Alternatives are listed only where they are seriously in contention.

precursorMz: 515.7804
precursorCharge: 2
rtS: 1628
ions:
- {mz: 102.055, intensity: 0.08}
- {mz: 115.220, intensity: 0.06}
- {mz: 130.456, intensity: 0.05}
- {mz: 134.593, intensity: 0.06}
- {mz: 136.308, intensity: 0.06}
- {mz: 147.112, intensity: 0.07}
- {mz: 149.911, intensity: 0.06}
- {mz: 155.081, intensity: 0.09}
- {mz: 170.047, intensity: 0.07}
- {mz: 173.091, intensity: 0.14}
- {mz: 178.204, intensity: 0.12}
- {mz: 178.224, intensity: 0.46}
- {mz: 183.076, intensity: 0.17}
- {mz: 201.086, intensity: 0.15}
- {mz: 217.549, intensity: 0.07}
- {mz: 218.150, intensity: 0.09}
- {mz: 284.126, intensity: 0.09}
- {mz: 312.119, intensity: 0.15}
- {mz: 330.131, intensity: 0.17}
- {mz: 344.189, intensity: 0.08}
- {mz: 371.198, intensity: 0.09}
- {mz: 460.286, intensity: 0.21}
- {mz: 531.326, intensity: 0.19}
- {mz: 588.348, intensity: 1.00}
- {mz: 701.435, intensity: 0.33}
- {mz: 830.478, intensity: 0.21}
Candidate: EAELGAK[+114.0429]AK
Confidence: good
Competing matches: none
PTMs: a diglycine remnant of ubiquitin on K7
Chemical formula: C43H75N13O16
Precursor mass error: +0.8 ppm
Intensity explained: 69%
Bond coverage: 7 of 8
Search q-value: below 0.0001
From protein: Polyadenylate-binding protein 4 (PABPC4, Q13310)
Neutral mass: 1029.546 Da
Residues whose order the peaks leave open: E1-A2
Identified fragments: 588.348 = y5, 701.435 = y6, 460.286 = y3, 830.478 = y7, 531.326 = y4, 330.131 = b3, 183.076 = b2-H2O, 201.086 = b2, 312.119 = b3-H2O, 173.091 = a2, 218.150 = y2, 102.055 = a1, 147.112 = y1

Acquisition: The sample derives from Homo sapiens. Sample details: strain: HEK293T; material: cells; genotype: mysterin wild type overexpression; extract: K-ε-GG ubiquitin remnant peptide enrichment. The peptides come from proteins digested with trypsin. Fragmentation was carried out by HCD, with Orbitrap Fusion Lumos as the instrument.